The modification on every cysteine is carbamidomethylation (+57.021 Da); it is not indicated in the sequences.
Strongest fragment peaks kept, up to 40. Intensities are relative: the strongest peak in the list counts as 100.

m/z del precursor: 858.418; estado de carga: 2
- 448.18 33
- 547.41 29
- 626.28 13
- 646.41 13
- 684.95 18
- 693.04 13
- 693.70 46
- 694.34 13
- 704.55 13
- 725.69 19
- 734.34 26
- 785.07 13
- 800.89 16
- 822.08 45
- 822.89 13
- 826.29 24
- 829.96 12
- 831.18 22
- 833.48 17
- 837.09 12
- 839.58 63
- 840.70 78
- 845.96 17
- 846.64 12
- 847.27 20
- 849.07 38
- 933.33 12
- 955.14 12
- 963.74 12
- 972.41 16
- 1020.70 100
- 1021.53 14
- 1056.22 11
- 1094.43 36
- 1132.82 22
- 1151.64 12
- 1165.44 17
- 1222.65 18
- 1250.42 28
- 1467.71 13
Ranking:
1) TFSGTGASM[Oxidation]DVVVSSVR [0.90]
Mods: oxidation on M9; Monoisotopic mass: 1714.8196 Da; Intensity explained: 26%; Bond coverage: 7 of 16; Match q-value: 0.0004; Taxon: Ceratopteris richardii; Order not shown by the fragments: T1-F2, S3-T5, S8-V11, S14-R17
Ion assignments: y(4) at 448.18, y(5) at 547.41, y(6) at 646.41, y(15)(2+) at 734.34, precursor-H2O(2+) at 849.07, y(10) at 1094.43, y(11) at 1165.44, y(12) at 1222.65, b(13)-H2O at 1250.42, y(15) at 1467.71

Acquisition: Species sampled: Ceratopteris richardii. Recorded for this sample: run type: fraction series; material: frond extract; extract: native extract, size exclusion chromatography. The peptides result from digestion with trypsin. Acquisition was done on Orbitrap Fusion. Expect fragment mass errors of up to 0.5 m/z.